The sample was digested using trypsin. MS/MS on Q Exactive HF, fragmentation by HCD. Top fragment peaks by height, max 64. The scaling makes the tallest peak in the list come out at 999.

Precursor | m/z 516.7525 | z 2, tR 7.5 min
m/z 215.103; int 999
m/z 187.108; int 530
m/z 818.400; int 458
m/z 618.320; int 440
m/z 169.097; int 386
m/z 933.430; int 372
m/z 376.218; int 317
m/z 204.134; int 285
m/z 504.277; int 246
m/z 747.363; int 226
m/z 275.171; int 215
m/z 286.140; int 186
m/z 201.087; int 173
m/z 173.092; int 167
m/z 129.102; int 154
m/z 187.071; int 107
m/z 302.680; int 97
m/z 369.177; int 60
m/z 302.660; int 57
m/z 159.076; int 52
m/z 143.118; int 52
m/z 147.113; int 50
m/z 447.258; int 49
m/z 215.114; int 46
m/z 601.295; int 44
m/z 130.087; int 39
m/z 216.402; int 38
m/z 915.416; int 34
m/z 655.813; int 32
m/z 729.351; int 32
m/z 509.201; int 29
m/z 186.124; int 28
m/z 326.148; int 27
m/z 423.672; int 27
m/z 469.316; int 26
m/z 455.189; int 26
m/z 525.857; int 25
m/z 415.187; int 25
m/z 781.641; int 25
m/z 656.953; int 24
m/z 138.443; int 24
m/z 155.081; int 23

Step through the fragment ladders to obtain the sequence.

For precursor m/z 516.7525 and charge 2+: neutral mass 1031.490 Da.

Start at 19.018 (water plus a proton) and follow the y series from the C-terminus:
y1 147.113: +128.095 = K
y2 204.134: +57.021 = G
y3 275.171: +71.037 = A
y4 376.218: +101.047 = T
y5 447.258: +71.040 = A
y6 504.277: +57.019 = G
y7 618.320: +114.043 = N
y8 747.363: +129.043 = E
y9 818.400: +71.037 = A
y10 933.430: +115.030 = D
Step from the final y ion to the whole peptide (MH+): 99.07 = V

b series, N-terminal end first, starting from the mass of a proton (1.007):
b2 215.103: +214.096 = a gap that may be D + V (this step gives no order)
b3 286.140: +71.037 = A

VDAENGATAGK matches; calculated mass 1031.488 Da.

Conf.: 99%
Fragment matches:
- 147.113: y1
- 204.134: y2
- 275.171: y3
- 376.218: y4
- 447.258: y5
- 504.277: y6
- 618.320: y7
- 747.363: y8
- 818.400: y9
- 933.430: y10
- 215.103: b2
- 286.140: b3
- 129.102: y1-H2O
- 130.087: y1-NH3
- 186.124: y2-H2O
- 601.295: y7-NH3
- 729.351: y8-H2O
- 915.416: y10-H2O
- 187.108: a2
- 155.081: int AT-H2O
- 159.076: int DA-CO
- 173.092: int AT
- 187.071: int DA
- 201.087: int AE